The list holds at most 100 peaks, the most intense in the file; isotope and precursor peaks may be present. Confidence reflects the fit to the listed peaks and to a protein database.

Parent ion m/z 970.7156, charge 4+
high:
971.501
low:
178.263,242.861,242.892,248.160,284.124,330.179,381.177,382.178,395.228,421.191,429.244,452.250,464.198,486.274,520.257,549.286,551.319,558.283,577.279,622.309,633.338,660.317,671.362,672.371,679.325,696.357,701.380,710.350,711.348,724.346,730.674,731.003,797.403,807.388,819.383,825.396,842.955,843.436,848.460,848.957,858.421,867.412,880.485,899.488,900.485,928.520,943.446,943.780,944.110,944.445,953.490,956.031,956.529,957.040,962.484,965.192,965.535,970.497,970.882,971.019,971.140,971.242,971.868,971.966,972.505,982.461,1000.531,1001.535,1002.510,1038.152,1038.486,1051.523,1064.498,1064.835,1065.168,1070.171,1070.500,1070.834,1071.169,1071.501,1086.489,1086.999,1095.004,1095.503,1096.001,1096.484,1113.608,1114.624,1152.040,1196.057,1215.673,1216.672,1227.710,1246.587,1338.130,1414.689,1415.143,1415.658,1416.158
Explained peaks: 284.124 is internal PGE | 381.177 is internal EPPG | 382.178 is internal EPPG isotope | 429.244 is b4 | 671.362 is b6 | 672.371 is b6 isotope | 730.674 is y21(3+) | 731.003 is y21(3+) isotope | 819.383 is y9 | 858.421 is y17-H2O(2+) | 867.412 is y17(2+) | 982.461 is y19(2+) | 1038.152 is y31(3+) | 1038.486 is y31(3+) isotope | 1051.523 is b10 | 1070.500 is y32(3+) | 1070.834 is y32(3+) isotope | 1071.169 is y32(3+) 2nd isotope | 1071.501 is y32(3+) 3rd isotope | 1095.503 is y21(2+) | 1096.001 is y21(2+) isotope | 1152.040 is y22(2+) | 1338.130 is b26(2+) | 1415.143 is y28(2+)
Potential peptides:
- LLDSLEPPGEPGPSTSIPEN[+0.9840]DTVDGREEKPAASDSSGK, 65%
- LLDSLEPPGEPGPSTSIPENDTVDGREEKPAASDSSGK via the M+1 peak, 10%
A deamidated peptide is hard to tell from a heavier isotope of the unmodified one.

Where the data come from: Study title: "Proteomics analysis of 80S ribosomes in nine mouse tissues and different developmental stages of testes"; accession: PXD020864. The sample was obtained from Mus musculus. Sample conditions: material: liver; time: adult; extract: 80S ribosome (monosome) proteins. The proteins were cleaved with trypsin. Instrument: Orbitrap Fusion Lumos; fragmentation: HCD.